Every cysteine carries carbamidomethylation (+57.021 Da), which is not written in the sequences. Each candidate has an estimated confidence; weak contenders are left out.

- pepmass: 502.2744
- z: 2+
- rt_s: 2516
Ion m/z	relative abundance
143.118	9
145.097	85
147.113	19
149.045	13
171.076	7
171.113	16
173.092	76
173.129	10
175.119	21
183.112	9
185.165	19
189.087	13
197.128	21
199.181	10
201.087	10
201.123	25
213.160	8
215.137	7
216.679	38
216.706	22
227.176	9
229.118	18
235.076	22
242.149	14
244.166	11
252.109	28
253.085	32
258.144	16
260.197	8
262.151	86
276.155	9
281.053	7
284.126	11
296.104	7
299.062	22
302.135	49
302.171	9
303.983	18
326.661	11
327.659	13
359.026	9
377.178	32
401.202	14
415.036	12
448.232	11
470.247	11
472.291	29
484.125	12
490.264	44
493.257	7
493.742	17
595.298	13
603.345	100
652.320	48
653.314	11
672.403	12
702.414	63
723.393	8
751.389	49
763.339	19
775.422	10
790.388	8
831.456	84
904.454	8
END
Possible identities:
1. TAEVLLDSR (almost certain, 99%)
PTMs: none | Calculated mass: 1002.5346 Da | Error: -0.3 ppm | Bonds covered: 7 of 8 | Organism: Bos taurus | Measured neutral mass: 1002.534 Da | Residues whose order the peaks leave open: T1-A2
Peak assignments: 145.097 [a2]; 173.092 [b2]; 175.119 [y1]; 185.165 [internal VL-CO]; 199.181 [internal LL-CO]; 201.087 [internal AE]; 201.123 [internal EV-CO]; 213.160 [internal VL]; 227.176 [internal LL]; 229.118 [internal EV]; 262.151 [y2]; 284.126 [b3-H2O]; 302.135 [b3]; 377.178 [y3]; 401.202 [b4]; 490.264 [y4]; 603.345 [y5]; 702.414 [y6]; 831.456 [y7]

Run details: The material is from Bos taurus. Proteins were proteolysed with trypsin. Instrument: Q Exactive HF, HCD.